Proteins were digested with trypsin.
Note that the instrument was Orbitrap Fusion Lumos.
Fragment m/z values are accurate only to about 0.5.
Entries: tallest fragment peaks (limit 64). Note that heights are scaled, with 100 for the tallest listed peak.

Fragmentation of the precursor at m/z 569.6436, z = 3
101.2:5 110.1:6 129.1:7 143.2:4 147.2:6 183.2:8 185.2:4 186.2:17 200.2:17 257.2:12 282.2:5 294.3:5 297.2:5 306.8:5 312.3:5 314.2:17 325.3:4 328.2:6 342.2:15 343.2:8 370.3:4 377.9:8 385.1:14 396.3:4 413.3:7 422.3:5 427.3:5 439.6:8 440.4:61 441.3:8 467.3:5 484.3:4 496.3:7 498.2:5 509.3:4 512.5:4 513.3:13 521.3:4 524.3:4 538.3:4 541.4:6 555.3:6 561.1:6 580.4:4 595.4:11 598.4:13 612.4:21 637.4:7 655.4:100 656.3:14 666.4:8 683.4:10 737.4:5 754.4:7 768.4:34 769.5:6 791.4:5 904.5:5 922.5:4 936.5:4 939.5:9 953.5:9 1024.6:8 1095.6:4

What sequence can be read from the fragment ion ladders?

Precursor record: m/z 569.6436 | charge 3+ | neutral mass 1705.909 Da.

We read the y series from the C-terminus, starting from water plus a proton (19.018):
y1 147.2: +128.2 = K/Q
y ion 440.4: +293.2 = a gap that may be H + R (this step gives no order)
y ion 541.4: +101.0 = T
y ion 598.4: +57.0 = G
y ion 655.4: +57.0 = G
y ion 768.4: +113.0 = L/I
y ion 953.5: +185.1 = a gap that may be A + N, or G + K/Q (this step gives no order)
y ion 1024.6: +71.1 = A
y ion 1095.6: +71.0 = A
Subtracting the last y ion from MH+: 611.3 = residues left unassigned

Reading the b ions from the N-terminus, with a proton (1.007) as the start:
b2 200.2: +199.2 = a gap that may be A + K/Q (this step gives no order)
b3 314.2: +114.0 = N
b4 385.1: +70.9 = A
b5 513.3: +128.2 = K/Q
b6 612.4: +99.1 = V
b7 683.4: +71.0 = A
b ion 939.5: +256.1 = possibly K/Q + K/Q

Putting the steps together: {199.2}NA(K/Q)VAA{185.1}LGGT{293.2}(K/Q). This is not a full sequence. L = Leu or Ile.

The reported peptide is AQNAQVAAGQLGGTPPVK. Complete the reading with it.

199.2 Da is AQ, whose residues add up to 199.096.
185.1 Da is GQ, whose residues add up to 185.080.
293.2 Da is PPV, whose residues add up to 293.174.
Its calculated mass is 1705.911 Da, and the precursor gives 1705.909.

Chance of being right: 0.99
Annotated peaks: 129.1 is y1-H2O, 147.2 is y1, 183.2 is b2-NH3, 200.2 is b2, 257.2 is b5 2+, 297.2 is b3-NH3, 314.2 is b3, 325.3 is y3-H2O, 328.2 is y7 2+, 342.2 is b7 2+, 377.9 is b8 2+, 385.1 is b4, 422.3 is y4-H2O, 440.4 is y4, 441.3 is y4 13C, 496.3 is b5-NH3, 513.3 is b5, 541.4 is y5, 555.3 is b12 2+, 580.4 is y6-H2O, 595.4 is b6-NH3, 598.4 is y6, 612.4 is b6, 637.4 is y7-H2O, 655.4 is y7, 656.3 is y7 13C, 666.4 is b7-NH3, 683.4 is b7, 737.4 is b8-NH3, 768.4 is y8, 769.5 is y8 13C, 936.5 is y10-NH3, 939.5 is b10, 953.5 is y10, 1024.6 is y11, 1095.6 is y12